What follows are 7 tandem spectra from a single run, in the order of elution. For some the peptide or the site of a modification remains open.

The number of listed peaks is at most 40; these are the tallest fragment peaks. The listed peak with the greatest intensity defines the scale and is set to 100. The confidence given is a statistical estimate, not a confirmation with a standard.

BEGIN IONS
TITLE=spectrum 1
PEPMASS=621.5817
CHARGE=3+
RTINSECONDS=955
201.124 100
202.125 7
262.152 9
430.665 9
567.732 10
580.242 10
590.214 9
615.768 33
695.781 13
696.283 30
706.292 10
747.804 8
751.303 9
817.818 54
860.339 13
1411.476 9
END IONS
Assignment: DLDEC(cam)AEGLH(cam)DC(cam)ESR (prob. 0.30) / DLDEC(cam)AEGLHDC(cam)E(cam)SR (prob. 0.05)
The fragments leave the site open.
Assigned peaks (best match):
201.124: a2
202.125: a2 M+1
262.152: y2
430.665: y6^2
580.242: y9^2
615.768: y10^2
695.781: y11^2
751.303: y12-H2O^2
817.818: y13^2
860.339: y6

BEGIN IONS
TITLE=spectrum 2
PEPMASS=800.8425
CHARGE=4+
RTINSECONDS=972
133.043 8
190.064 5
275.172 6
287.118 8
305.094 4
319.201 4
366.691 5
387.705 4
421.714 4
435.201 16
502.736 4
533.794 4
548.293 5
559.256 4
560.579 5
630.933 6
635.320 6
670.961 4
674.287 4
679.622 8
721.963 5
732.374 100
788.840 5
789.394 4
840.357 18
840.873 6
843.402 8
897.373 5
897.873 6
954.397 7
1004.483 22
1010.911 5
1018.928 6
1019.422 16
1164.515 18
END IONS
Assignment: (cam)-C(cam)PPGFTQHHTAC(cam)IDNNEC(cam)GSQPSLC(cam)GAK (prob. 0.25) / C(cam)PPGFTQHH(cam)TAC(cam)IDNNEC(cam)GSQPSLC(cam)GAK (prob. 0.05) / C(cam)PPGFTQH(cam)HTAC(cam)IDNNEC(cam)GSQPSLC(cam)GAK (prob. 0.05)
The fragments leave the site open.
Assigned peaks (best match):
133.043: immonium C(cam)
190.064: a1
275.172: y3
287.118: a2
305.094: internal-C(cam)GS
366.691: y7^2
421.714: y8-H2O^2
435.201: y4
502.736: y10^2
548.293: y5
560.579: b14^3
635.320: y6
679.622: b17^3
732.374: y7
840.357: b14^2
843.402: y8-NH3
897.373: b15^2
897.873: b15^2 M+1
954.397: b16^2
1004.483: y10
1018.928: b17^2
1164.515: y11

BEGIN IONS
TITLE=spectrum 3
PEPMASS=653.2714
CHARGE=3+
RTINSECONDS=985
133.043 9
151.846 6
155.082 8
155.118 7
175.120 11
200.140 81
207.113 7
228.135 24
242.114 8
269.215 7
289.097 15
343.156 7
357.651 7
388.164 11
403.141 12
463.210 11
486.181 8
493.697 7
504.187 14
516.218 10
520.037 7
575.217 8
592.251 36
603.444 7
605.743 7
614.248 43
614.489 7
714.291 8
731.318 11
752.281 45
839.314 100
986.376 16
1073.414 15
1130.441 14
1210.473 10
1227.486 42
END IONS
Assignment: (cam)-GIC(cam)QNTPGSFSC(cam)EC(cam)QR (prob. 0.65)
Assigned peaks:
133.043: immonium C(cam)
155.082: internal-PG
175.120: y1
200.140: a2
228.135: b2
242.114: internal-PGS
289.097: internal-C(cam)Q
388.164: b3
403.141: internal-C(cam)QN
463.210: y3
493.697: y7^2
504.187: internal-C(cam)QNT
516.218: b4
575.217: y4-NH3
592.251: y4
605.743: y10-NH3^2
614.248: y10^2
714.291: b6-NH3
731.318: b6
752.281: y5
839.314: y6
986.376: y7
1073.414: y8
1130.441: y9
1210.473: y10-NH3
1227.486: y10

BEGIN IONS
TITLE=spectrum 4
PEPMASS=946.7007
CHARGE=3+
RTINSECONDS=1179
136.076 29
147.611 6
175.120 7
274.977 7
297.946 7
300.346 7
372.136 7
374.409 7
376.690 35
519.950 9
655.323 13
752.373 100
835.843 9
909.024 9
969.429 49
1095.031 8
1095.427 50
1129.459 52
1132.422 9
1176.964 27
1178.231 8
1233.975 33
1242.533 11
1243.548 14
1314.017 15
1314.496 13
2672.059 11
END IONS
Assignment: NPC(cam)NYGC(cam)SNTEGGYLC(cam)GC(cam)PPGYYR plus a sodium ion in place of a proton (+21.982 Da), site not determined (prob. 0.40)
Assigned peaks:
136.076: immonium Y
175.120: y1
372.136: b3
376.690: y6^2
655.323: y5
752.373: y6
835.843: y14^2
969.429: y8
1095.427: y19^2
1129.459: y9
1176.964: y20^2
1233.975: y21^2
1242.533: y10
1314.017: y22^2

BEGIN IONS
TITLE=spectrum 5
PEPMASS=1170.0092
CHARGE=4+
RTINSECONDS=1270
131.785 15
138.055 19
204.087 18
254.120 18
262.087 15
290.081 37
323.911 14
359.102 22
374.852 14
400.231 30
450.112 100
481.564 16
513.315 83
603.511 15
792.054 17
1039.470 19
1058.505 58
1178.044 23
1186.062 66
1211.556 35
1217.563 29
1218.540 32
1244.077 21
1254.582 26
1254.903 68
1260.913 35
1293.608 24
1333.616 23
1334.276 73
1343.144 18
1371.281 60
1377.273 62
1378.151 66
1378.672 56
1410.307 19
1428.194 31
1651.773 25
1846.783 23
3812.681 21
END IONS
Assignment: C(cam)EC(cam)VEGYQFSDEGTC(cam)VAVVDQRPIN(deam)YC(cam)ETGLHNC(cam)DIPQR (prob. 0.65) / C(cam)EC(cam)VEGYQFSDEGTC(cam)VAVVDQ(deam)RPINYC(cam)ETGLHNC(cam)DIPQR (prob. 0.15) / C(cam)EC(cam)VEGYQFSDEGTC(cam)VAVVDQRPINYC(cam)ETGLHN(deam)C(cam)DIPQR (prob. 0.05)
The fragments leave the site open.
Assigned peaks (best match):
262.087: a2
290.081: b2
400.231: y3
450.112: b3
513.315: y4
1039.470: y8
1058.505: y27^3
1178.044: y19-NH3^2
1244.077: y20^2
1293.608: y21^2
1343.144: y22^2
1378.672: y23^2
1428.194: y24^2
1651.773: y28^2

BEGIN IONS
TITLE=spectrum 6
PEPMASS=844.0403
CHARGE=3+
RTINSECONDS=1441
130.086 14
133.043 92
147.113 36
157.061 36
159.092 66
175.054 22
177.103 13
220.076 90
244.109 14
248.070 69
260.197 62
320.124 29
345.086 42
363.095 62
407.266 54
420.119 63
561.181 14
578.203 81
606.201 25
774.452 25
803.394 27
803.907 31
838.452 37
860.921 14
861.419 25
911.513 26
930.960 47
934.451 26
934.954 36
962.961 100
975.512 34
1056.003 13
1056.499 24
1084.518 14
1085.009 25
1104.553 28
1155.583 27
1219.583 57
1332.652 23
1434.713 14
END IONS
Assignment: C(cam)SDGWSFDATTLDDNGTMLFFK picked at isotope +2 (prob. 0.55)
Assigned peaks:
130.086: y1-NH3
133.043: a1
147.113: y1
159.092: immonium W
220.076: a2
248.070: b2
345.086: b3-H2O
363.095: b3
420.119: b4
578.203: a5
606.201: b5

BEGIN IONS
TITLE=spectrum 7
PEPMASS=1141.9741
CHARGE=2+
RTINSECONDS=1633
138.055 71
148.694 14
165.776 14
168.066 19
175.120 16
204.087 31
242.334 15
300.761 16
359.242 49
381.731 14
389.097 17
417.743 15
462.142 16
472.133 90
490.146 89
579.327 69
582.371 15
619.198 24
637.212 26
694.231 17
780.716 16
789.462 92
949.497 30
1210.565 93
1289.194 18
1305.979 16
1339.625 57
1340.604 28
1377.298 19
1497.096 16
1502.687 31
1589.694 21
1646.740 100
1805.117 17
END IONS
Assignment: C(cam)MN(-nh3)TFGSYEC(cam)TC(cam)PIGYALR (prob. 0.75)
Assigned peaks:
175.120: y1
359.242: y3
389.097: b3
472.133: b4-H2O
490.146: b4
579.327: y5
619.198: b5-H2O
637.212: b5
694.231: b6
789.462: y7
949.497: y8
1210.565: y10
1339.625: y11
1502.687: y12
1589.694: y13
1646.740: y14

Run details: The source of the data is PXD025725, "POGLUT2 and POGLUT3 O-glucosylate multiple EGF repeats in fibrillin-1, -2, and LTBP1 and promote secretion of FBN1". Origin (species): Homo sapiens. Experimental condition: strain: HEK293T; material: recombinant protein purified from conditioned medium; genotype: POGLUT2 and POGLUT3 double knockout; protein: FBN2 C-terminal fragment. The sample was digested using trypsin. Fragmentation: HCD; instrument: Q Exactive.